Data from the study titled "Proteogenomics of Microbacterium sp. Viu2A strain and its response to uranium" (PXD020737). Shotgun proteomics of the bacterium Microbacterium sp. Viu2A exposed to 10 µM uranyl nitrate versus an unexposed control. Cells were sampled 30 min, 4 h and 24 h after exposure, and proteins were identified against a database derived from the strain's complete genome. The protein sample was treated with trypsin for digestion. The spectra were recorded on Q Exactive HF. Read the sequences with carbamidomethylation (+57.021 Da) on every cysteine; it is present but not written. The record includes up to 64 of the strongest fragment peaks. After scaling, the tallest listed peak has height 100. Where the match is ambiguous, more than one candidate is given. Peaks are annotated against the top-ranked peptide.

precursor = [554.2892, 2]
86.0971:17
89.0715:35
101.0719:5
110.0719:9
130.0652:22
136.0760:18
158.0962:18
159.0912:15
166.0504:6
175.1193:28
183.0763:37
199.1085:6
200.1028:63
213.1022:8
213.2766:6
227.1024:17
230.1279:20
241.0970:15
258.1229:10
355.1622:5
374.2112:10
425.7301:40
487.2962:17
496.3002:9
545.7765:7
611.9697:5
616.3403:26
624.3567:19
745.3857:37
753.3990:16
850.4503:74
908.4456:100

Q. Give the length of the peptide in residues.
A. It has 9 residues.

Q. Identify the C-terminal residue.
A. It is arginine (R).

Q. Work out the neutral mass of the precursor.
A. 1106.564 Da; that is (m/z − 1.00728) times 2.

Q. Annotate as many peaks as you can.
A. y(7) (850.4503); y(7)++ (425.7301); y(1) (175.1193); a(2) (230.1279); y(5) (624.3567); imm. L/I (86.0971); y(6) (753.3990); imm. W (159.0912); b(2) (258.1229); y(4) (496.3002); imm. H (110.0719); p-NH3++ (545.7765); int(PEQ) (355.1622); imm. Q (101.0719)

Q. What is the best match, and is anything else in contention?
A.
1) WAPEQHLAR: 0.99
Probably mixed in: AQYEEIAQR/2 at m/z 554.27, with b(2) (200.1028); y(3) (374.2112); y(4) (487.2962); y(5) (616.3403); y(6) (745.3857); y(7) (908.4456)